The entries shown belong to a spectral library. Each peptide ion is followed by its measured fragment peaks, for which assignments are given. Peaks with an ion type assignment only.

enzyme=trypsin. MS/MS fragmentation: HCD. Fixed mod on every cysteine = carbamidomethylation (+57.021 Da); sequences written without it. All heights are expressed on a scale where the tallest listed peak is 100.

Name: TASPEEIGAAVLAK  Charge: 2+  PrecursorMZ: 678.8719
145.0972 ... 36 = a2
147.1127 ... 18 = y1
157.0978 ... 15 = SP-28 internal
159.0766 ... 4 = AS internal
173.0922 ... 64 = b2
185.0922 ... 18 = SP internal
199.1076 ... 21 = PE-28 internal
218.1499 ... 25 = y2
227.1026 ... 50 = PE internal
259.0933 ... 3 = EE internal
260.1239 ... 19 = b3
296.1242 ... 18 = SPE-18 internal
299.1717 ... 12 = GAAV internal
313.1884 ... 7 = IGAA internal
314.1353 ... 13 = SPE internal
331.2330 ... 21 = y3
356.1456 ... 50 = PEE internal
430.3020 ... 15 = y4
443.1767 ... 20 = SPEE internal
469.2287 ... 18 = PEEI internal
501.3416 ... 18 = y5
549.3141 ... 81 = y11^2+
572.3773 ... 14 = y6
583.8229 ... 13 = y12-18^2+
592.8292 ... 15 = y12^2+
629.3981 ... 100 = y7
670.3607 ... 7 = p-17^2+
742.4818 ... 55 = y8
871.5262 ... 65 = y9
1000.5674 ... 39 = y10
1097.6208 ... 54 = y11
1184.6562 ... 19 = y12
P(correct): 99%

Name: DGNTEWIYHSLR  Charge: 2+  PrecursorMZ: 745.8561
145.0611 ... 3 = a2
159.0910 ... 7 = immonium W
173.0560 ... 4 = b2
175.1186 ... 18 = y1
216.0982 ... 6 = NT internal
287.0995 ... 17 = b3
288.2029 ... 7 = y2
370.1366 ... 23 = b4-18
375.2353 ... 21 = y3
388.1487 ... 7 = b4
479.2502 ... 4 = y7-17^2+
499.1782 ... 7 = b5-18
512.2927 ... 38 = y4
543.2828 ... 6 = y8-18^2+
675.3556 ... 100 = y5
686.2493 ... 7 = b6-17
703.2674 ... 5 = b6
736.8382 ... 5 = p-18^2+
737.3450 ... 10 = p-17^2+
788.4438 ... 56 = y6
974.5168 ... 80 = y7
1103.5667 ... 32 = y8
1104.5638 ... 33 = y8 isotope
1204.6042 ... 16 = y9
P(correct): 99%

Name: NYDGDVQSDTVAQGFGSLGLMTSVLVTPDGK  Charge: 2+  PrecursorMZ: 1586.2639
204.1337 ... 18 = y2
228.1347 ... 3 = VQ internal
278.1123 ... 5 = b2
319.1602 ... 8 = y3
371.1545 ... 3 = TPDG internal
387.1510 ... 4 = DGDV internal
398.2052 ... 12 = y4-18
416.2127 ... 90 = y4
499.2512 ... 16 = y5-18
517.2609 ... 100 = y5
547.1776 ... 4 = b5-18
548.1629 ... 4 = b5-17
565.1909 ... 14 = b5
616.3307 ... 22 = y6
664.2598 ... 15 = b6
729.4169 ... 36 = y7
775.2992 ... 6 = b7-17
792.3163 ... 7 = b7
828.4783 ... 5 = y8
915.5107 ... 6 = y9
1016.5507 ... 8 = y10
1147.6102 ... 7 = y11
1317.7059 ... 21 = y13
1376.5671 ... 6 = b13-17
1430.7847 ... 6 = y14
1517.8329 ... 7 = y15
1574.8350 ... 16 = y16
1778.9250 ... 26 = y18
1889.9454 ... 6 = y19-17
1978.0129 ... 25 = y20
P(correct): 99%

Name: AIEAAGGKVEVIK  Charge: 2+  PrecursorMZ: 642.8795
147.1127 ... 24 = y1
157.1335 ... 100 = a2
173.0920 ... 4 = EA-28 internal
185.1285 ... 72 = b2
201.0867 ... 8 = EA internal
201.1230 ... 3 = VE-28 internal
229.1183 ... 4 = VE internal
260.1965 ... 13 = y2
272.1236 ... 4 = EAA internal
314.1717 ... 34 = b3
357.2128 ... 3 = a4
359.2648 ... 6 = y3
385.2076 ... 20 = b4
450.7787 ... 12 = y9^2+
456.2441 ... 3 = b5
486.2988 ... 26 = y10^2+
488.3090 ... 10 = y4
541.8146 ... 17 = y11-18^2+
542.3119 ... 19 = y11-18^2+ isotope
550.8181 ... 36 = y11^2+
569.3689 ... 3 = y5-18
587.3727 ... 12 = y5
607.3627 ... 10 = y12^2+
715.4774 ... 4 = y6
772.4892 ... 15 = y7
829.5125 ... 64 = y8
900.5488 ... 56 = y9
926.4889 ... 15 = b10
971.5885 ... 44 = y10
1025.5629 ... 15 = b11
1082.6156 ... 9 = y11-18
1100.6290 ... 40 = y11
1138.6406 ... 4 = b12
P(correct): 99%

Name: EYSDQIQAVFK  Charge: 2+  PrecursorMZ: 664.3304
147.1125 ... 30 = y1
203.0656 ... 15 = SD internal
214.1543 ... 3 = QI-28 internal
242.1499 ... 11 = QI internal
244.0922 ... 15 = DQ internal
265.1179 ... 100 = a2
275.1021 ... 22 = b2-18
276.1700 ... 8 = y2-18
293.1125 ... 10 = b2
294.1809 ... 57 = y2
299.1716 ... 12 = QAV internal
313.1146 ... 8 = SDQ-18 internal
313.1869 ... 11 = IQA internal
331.1250 ... 27 = SDQ internal
362.1349 ... 13 = b3-18
393.2481 ... 19 = y3
444.2077 ... 3 = SDQI internal
464.2859 ... 31 = y4
477.1592 ... 15 = b4-18
494.1900 ... 13 = YSDQ internal
575.3152 ... 19 = y5-17
592.3452 ... 37 = y5
605.2199 ... 10 = b5-18
705.4247 ... 35 = y6
718.3068 ... 5 = b6-18
816.4625 ... 18 = y7-17
833.4799 ... 15 = y7
948.5117 ... 18 = y8
1035.5469 ... 51 = y9
P(correct): 99%